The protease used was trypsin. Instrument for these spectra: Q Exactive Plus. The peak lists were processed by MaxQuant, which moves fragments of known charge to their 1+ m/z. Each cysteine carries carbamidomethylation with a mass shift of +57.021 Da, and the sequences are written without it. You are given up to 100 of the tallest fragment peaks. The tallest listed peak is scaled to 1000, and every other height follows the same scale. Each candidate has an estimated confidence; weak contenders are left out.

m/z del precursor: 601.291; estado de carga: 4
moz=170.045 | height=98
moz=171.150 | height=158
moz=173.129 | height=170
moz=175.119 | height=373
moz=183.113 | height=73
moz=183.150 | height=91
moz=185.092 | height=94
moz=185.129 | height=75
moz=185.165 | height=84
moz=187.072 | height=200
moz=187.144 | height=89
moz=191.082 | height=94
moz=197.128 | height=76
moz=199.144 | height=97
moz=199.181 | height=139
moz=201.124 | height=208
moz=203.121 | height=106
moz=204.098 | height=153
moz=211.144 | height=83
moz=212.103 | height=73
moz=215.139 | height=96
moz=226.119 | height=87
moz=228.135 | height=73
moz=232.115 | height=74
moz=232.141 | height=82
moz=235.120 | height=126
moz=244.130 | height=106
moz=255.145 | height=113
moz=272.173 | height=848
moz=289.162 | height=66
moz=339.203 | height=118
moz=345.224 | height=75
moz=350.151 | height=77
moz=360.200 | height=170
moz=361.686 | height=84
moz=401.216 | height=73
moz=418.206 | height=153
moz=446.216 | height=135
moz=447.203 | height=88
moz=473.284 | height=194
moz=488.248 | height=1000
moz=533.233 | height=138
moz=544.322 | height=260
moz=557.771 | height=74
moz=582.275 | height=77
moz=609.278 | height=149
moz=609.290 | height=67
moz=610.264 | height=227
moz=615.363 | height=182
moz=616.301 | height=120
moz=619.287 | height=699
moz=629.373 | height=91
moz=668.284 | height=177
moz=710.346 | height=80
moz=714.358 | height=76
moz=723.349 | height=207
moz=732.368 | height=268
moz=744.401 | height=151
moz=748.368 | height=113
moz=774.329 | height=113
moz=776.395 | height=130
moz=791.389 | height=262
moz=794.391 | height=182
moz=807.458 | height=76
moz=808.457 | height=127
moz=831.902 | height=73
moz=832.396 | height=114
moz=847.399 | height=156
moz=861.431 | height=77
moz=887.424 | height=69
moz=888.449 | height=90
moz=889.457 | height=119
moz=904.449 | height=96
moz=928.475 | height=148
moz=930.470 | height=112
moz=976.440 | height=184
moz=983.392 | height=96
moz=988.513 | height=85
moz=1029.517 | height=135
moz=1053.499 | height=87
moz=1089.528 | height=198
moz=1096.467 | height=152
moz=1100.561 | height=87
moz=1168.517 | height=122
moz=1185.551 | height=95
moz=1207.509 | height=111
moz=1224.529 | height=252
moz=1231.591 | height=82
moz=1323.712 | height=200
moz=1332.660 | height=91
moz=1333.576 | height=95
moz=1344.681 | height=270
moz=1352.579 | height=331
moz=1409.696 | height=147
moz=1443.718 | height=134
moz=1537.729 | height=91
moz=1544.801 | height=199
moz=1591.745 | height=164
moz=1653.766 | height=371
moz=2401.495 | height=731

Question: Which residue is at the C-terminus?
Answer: That is arginine (R).

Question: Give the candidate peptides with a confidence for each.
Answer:
* QTPHYLACVDKLEDLMSEPR | 0.99

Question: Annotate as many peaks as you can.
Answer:
175.119,y1
185.129,int LA
212.103,b2-H2O
235.120,int PH
244.130,int DK
255.145,y2-NH3
272.173,y2
361.686,b6-H2O^2
401.216,y3
446.216,b4-H2O
447.203,b4-NH3
488.248,y4
609.278,b5-H2O
610.264,b5-NH3
619.287,y5
714.358,y6-H2O
723.349,b6-NH3
732.368,y6
794.391,b7-NH3
831.902,y14^2
847.399,y7
888.449,y15^2
976.440,y8
1053.499,b9-NH3
1089.528,y9
1168.517,b10-NH3
1185.551,b10
1332.660,y11
1409.696,b12-NH3
1537.729,b13-H2O
1591.745,y13
1653.766,b14-NH3

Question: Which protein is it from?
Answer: (4S)-4-hydroxy-5-phosphonooxypentane-2,3-dione isomerase (lsrG, A0A7H8UCR9), residues 67 to 86.